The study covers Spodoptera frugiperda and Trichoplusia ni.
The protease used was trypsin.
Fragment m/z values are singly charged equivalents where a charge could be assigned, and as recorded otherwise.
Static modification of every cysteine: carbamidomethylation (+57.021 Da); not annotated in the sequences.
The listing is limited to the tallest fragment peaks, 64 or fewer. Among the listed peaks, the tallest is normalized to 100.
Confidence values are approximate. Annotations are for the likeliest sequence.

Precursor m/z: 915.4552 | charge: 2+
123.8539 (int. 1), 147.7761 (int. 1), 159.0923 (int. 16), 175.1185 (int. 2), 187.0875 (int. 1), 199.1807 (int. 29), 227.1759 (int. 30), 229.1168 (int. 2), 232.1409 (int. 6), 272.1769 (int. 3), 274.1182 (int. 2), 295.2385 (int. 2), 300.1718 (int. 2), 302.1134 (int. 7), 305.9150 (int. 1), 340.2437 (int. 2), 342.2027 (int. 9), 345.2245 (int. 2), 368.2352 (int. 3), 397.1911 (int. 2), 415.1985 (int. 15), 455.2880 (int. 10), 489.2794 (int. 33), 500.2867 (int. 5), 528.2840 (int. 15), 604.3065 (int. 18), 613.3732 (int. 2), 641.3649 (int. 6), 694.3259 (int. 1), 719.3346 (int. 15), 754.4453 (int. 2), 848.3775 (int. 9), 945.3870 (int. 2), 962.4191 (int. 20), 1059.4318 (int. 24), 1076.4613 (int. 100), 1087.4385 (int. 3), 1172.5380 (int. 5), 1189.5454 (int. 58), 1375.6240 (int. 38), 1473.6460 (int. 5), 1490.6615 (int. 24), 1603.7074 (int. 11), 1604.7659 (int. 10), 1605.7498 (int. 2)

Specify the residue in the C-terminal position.
R, that is, arginine.

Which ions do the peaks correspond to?
imm W = 159.0923, y1 = 175.1185, a2 = 199.1807, b2 = 227.1759, internal LD = 229.1168, y2 = 232.1409, internal WI-CO = 272.1769, internal DW-CO = 274.1182, internal WI = 300.1718, internal DW = 302.1134, internal LLD = 342.2027, y3 = 345.2245, internal LDW = 415.1985, b4 = 455.2880, y5 = 489.2794, internal LLDW = 528.2840, y6 = 604.3065, a5 = 613.3732, b5 = 641.3649, y7 = 719.3346, b6 = 754.4453, y8 = 848.3775, y9-NH3 = 945.3870, y9 = 962.4191, y10-NH3 = 1059.4318, y10 = 1076.4613, y11 = 1189.5454, y12 = 1375.6240, y13 = 1490.6615

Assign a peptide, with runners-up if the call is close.
LLLDWINNEDDGSLGR
Reliability: 0.99